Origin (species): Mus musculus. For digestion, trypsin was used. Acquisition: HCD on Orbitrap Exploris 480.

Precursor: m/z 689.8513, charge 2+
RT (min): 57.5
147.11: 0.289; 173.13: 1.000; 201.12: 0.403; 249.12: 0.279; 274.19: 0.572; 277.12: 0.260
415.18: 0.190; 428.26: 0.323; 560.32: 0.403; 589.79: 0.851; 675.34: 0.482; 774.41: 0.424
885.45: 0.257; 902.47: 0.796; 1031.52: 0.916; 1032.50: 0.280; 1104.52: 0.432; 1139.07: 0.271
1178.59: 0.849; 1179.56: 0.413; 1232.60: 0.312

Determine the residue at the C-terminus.
Lysine, K.

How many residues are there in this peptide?
11 amino acid residues.

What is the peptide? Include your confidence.
SLFEQVDREQK, 0.99

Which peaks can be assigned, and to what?
- 147.11: y1
- 173.13: a2
- 201.12: b2
- 249.12: int FE-CO
- 277.12: int FE
- 560.32: y4
- 589.79: y9^2+
- 675.34: y5
- 774.41: y6
- 885.45: y7-NH3
- 902.47: y7
- 1031.52: y8
- 1104.52: b9
- 1178.59: y9
- 1232.60: b10